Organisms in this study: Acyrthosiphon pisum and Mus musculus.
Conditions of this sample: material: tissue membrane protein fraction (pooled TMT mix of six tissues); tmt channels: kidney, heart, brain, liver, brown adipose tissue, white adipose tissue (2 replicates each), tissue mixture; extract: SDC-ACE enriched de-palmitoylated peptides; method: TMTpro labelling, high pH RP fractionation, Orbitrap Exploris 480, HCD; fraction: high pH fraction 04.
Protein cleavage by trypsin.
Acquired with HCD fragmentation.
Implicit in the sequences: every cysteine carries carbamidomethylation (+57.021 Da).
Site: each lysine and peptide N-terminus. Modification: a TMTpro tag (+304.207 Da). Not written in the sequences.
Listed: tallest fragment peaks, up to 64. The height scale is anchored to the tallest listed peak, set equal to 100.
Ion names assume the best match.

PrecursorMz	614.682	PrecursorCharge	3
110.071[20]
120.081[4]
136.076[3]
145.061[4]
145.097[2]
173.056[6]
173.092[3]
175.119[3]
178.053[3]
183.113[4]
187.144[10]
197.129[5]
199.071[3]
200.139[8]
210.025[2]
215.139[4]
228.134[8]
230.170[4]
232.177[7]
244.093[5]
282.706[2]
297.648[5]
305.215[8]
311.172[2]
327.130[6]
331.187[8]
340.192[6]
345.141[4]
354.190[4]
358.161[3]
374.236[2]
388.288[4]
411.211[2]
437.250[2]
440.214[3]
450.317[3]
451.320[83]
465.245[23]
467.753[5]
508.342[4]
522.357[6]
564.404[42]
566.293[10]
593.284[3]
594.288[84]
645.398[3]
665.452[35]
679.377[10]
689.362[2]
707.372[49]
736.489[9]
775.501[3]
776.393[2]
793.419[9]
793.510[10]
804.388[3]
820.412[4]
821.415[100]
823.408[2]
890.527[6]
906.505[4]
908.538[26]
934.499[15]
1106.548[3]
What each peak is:
- int N(+0.98)G-CO, 145.061
- int AT-CO, 145.097
- int N(+0.98)G, 173.056
- int AT, 173.092
- int TL-CO, 187.144
- int TL-H2O, 197.129
- int IN-CO, 200.139
- int TL, 215.139
- int IN, 228.134
- int N(+0.98)GA, 244.093
- y2 2+, 282.706
- tag ion, 305.215
- int N(+0.98)GAT, 345.141
- a1, 437.250
- y1, 451.320
- b1, 465.245
- y2, 564.404
- a2, 566.293
- b2, 594.288
- y3, 665.452
- a3, 679.377
- b3-H2O, 689.362
- b3, 707.372
- y4, 736.489
- y5-H2O, 775.501
- a4, 793.419
- y5, 793.510
- b4-NH3, 804.388
- b4, 821.415
- y6-H2O, 890.527
- a5, 906.505
- y6, 908.538
- b5, 934.499
- b7, 1106.548
Likeliest peptide: CEININ(+0.98)GATLK 0.99
Formula: C67[13C]14H138N16[15N]4O25S | Theoretical neutral mass: 1841.0214 Da | Cleavages seen: 10 of 10 | Taxon: Mus musculus | Measured neutral mass: 1841.024 Da | Stretches of unproven order: none